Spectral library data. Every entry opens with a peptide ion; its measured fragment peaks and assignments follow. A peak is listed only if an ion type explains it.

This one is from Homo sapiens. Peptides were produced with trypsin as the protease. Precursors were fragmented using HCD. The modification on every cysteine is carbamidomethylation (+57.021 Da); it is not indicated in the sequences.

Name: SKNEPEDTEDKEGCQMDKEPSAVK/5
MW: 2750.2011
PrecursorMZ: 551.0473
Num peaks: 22
216.134 42 b2
246.180 26 y2
256.129 21 int. PSA
278.640 34 b5++
330.175 25 b3
342.127 24 int. PED
441.206 32 b4-H2O
442.191 23 b4-NH3
459.220 93 b4
501.304 100 y5
538.255 29 b5-H2O
556.277 30 b5
574.596 42 y15+++
651.296 31 y17+++
675.309 30 y12++
689.640 46 y18+++
689.974 89 y18+++ 13C
739.842 43 y13++
758.433 27 y7
861.393 34 y15++
873.481 33 y8
1004.491 27 y9
P(correct): 0.99

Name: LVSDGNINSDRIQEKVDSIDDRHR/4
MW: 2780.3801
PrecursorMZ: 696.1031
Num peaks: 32
101.071 4 Imm-Q
102.055 4 Imm-E
110.072 9 Imm-H
112.087 4 Imm-R-NH3
157.108 3 y1-H2O
172.071 4 int. GN
175.072 3 int. SD-CO
175.119 44 y1
185.165 100 a2
203.066 7 int. SD
213.159 27 b2
234.643 26 y3++
260.087 3 int. SDG
292.156 29 y4++
312.178 9 y2
374.130 7 int. SDGN
440.724 4 y7-H2O++
449.727 33 y7++
468.280 7 y3
566.281 3 y4-NH3
583.309 4 y4
589.645 5 y14+++
590.314 3 b16+++
620.824 5 y10++
789.729 23 y20+++
828.069 6 y21+++
857.082 42 y22+++
881.424 4 y7-NH3
890.106 4 y23+++
890.437 8 y23+++ 13C
996.450 4 y8-NH3
1033.507 4 y17-NH3++
P(correct): 0.99

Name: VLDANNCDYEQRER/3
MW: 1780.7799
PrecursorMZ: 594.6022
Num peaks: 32
102.055 12 Imm-E
112.087 7 Imm-R-NH3
136.076 20 Imm-Y
158.093 9 y1-NH3
159.077 11 int. DA-CO
175.119 26 y1
185.165 72 a2
186.087 11 int. AN
187.071 9 int. DA
201.123 10 int. LD-CO
213.160 14 b2
229.119 6 int. LD
294.664 6 y4++
304.161 5 y2
328.187 6 b3
440.717 37 y6++
571.294 7 y4-NH3
588.322 7 y4
635.267 12 y9++
683.776 7 y10-NH3++
692.289 15 y10++
700.338 10 y5-NH3
719.295 10 y11-NH3++
727.808 76 y11++
776.809 13 y12-NH3++
785.321 100 y12++
833.353 6 y13-NH3++
841.863 35 y13++
863.401 8 y6-NH3
880.428 9 y6
978.428 7 y7-NH3
1138.459 5 y8-NH3
P(correct): 0.99